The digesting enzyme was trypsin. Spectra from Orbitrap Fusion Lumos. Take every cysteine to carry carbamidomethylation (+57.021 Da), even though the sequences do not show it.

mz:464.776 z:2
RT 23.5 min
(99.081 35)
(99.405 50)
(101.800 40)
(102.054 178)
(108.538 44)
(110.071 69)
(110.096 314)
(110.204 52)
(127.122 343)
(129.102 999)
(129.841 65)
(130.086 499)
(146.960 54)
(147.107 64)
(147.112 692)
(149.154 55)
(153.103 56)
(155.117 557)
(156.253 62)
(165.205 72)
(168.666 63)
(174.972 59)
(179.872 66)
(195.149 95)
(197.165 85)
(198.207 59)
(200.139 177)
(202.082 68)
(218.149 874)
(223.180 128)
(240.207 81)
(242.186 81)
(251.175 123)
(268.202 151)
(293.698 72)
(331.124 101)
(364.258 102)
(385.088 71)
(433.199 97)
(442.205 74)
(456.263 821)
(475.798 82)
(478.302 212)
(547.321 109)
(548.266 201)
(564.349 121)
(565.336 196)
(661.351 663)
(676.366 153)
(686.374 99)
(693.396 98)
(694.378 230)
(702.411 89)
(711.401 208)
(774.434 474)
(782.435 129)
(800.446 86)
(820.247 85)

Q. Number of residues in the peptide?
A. It has 8 residues.

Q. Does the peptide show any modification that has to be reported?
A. Yes, namely an acetaldehyde adduct on the N-terminus.

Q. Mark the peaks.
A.
102.05 → immonium E
127.12 → a1
129.10 → y1-H2O
130.09 → y1-NH3
147.11 → y1
155.12 → b1
200.14 → y2-H2O
202.08 → internal NS
218.15 → y2
240.21 → a2
251.18 → b2-NH3
268.20 → b2
331.12 → internal NSE
364.26 → b3-NH3
456.26 → prec-NH3²⁺
478.30 → b4-NH3
548.27 → y5
564.35 → b5-H2O
565.34 → b5-NH3
661.35 → y6
693.40 → b6-H2O
694.38 → b6-NH3
711.40 → b6
774.43 → y7
782.44 → b7

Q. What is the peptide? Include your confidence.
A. [+26.0157]-KLINSEAK
Probability correct: 90%
Runners-up: none in contention

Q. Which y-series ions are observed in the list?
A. y1, y2, y5, y6 and y7.

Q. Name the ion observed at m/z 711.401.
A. The ion observed at m/z 711.401 is b6. It represents the first 6 residues (KLINSE), charge 1+.